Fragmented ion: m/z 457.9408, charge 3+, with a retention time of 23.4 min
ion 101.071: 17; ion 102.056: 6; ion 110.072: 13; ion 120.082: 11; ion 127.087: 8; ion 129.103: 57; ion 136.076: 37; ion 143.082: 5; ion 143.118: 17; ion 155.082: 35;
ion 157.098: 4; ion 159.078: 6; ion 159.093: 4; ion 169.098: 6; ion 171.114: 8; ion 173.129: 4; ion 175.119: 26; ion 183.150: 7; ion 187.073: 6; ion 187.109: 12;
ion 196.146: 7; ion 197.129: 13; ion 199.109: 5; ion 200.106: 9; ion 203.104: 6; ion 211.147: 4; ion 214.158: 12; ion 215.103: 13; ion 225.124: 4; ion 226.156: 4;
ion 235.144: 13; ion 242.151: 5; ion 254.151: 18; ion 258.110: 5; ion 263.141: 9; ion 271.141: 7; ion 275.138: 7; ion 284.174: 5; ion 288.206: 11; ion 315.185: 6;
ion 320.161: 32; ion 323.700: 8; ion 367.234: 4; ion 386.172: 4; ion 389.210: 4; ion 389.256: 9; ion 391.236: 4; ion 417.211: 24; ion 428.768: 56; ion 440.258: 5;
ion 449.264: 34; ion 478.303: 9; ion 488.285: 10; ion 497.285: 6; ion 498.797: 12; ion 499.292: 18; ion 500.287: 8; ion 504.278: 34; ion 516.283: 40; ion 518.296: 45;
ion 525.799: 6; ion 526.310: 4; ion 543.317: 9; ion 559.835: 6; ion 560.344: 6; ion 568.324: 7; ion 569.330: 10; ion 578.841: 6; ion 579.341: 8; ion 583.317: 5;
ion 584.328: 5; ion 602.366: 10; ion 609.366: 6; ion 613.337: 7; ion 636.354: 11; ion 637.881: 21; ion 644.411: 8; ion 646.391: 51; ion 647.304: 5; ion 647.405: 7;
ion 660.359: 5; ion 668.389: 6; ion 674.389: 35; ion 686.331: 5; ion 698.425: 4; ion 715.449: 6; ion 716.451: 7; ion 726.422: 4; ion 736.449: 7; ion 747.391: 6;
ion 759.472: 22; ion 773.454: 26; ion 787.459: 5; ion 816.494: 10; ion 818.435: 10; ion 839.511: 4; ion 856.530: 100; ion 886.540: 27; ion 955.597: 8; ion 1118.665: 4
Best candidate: PGVYVPLKETIR
Est. probability: 99%
Mods: none
Error: +6.1 ppm
Matched peaks: y1+ +R (175.119) | y2+ +I (288.206) | y3+ +T (389.256) | y4+ +E (518.296) | y5+ +K (646.391) | y5++ (323.700) | y6+ +L (759.472) | y7+ +P (856.530) | y7++ (428.768) | y8+ +V (955.597) | y8++ (478.303) | y9+ +Y (1118.665) | y9++ (559.835) | y10++ +V (609.366) | y11++ +G (637.881) | b2+ +PG (155.082) | b3+ +V (254.151) | b4+ +Y (417.211) | b5+ +V (516.283) | b6+ +P (613.337) | b7+ +L (726.422) | y4-H2O+ (500.287) | y5-NH3++ (315.185) | a2+ (127.087) | a3+ (226.156) | a5+ (488.285) | a7+ (698.425) | internal GV-CO (129.103) | internal GV (157.098) | internal PL-CO (183.150) | internal VP (197.129) | internal PL (211.147) | internal VY-CO (235.144) | internal VY (263.141) | internal GVY (320.161) | internal PLKET (569.330) | immonium E (102.056) | immonium Y (136.076)

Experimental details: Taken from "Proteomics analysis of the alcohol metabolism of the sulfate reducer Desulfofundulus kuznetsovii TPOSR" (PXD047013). Sample: Desulfofundulus sp. TPOSR. Sample details: strain: TPOSR (DSM 110707); genome: GCF_011393055.1; material: cells; treatment: lactate (20 mM) as electron donor; time: mid-exponential phase. The enzyme used for digestion was trypsin. Peptides were fragmented with HCD and the spectra were recorded on Orbitrap Exploris 480.